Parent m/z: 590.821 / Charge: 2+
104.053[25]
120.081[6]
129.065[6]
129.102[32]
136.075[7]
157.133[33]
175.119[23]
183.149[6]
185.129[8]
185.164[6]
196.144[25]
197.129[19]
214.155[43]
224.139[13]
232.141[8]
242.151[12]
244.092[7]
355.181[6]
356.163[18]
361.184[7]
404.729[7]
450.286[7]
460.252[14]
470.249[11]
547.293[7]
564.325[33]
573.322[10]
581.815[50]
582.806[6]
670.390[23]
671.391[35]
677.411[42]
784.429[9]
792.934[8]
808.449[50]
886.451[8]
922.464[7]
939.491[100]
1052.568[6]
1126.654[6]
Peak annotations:
175.119  y1 +R
450.286  y3 +FK
564.325  y4 +N
677.411  y5 +L
808.449  y6 +M
404.729  y6^2
939.491  y7 +M
470.249  y7^2
1052.568  y8 +I
242.151  b2 +QI
547.293  y4-17
922.464  y7-17
224.139  b2-18
355.181  b3-18
356.163  b3-17
214.155  a2
581.815  parent-18^2
104.053  immonium M
120.081  immonium F
Best hit: QIMMLNFKR [0.99]
Theoretical neutral mass: 1179.6257 Da
Share of listed intensity explained: 62%
Bonds covered: 7 of 8
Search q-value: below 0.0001
From protein: ATP synthase epsilon chain (atpC, B2UNX3)
Taxon: Akkermansia muciniphila
Precursor neutral mass: 1179.627 Da
Another precursor seems to contribute: AINESKLNLNPLVEGR [z=3] - b2 185.129, y2 232.141, y3 361.184, y4 460.252, y6 670.390, y7 784.429

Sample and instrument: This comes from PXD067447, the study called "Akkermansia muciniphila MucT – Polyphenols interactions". Species sampled: Akkermansia muciniphila ATCC BAA-835. Conditions of this sample: strain: MucT (ATCC BAA-835); material: cells; medium: basal medium; treatment: vehicle control; time: 21 h. The digestion used trypsin. Setup: Orbitrap Exploris 480, HCD.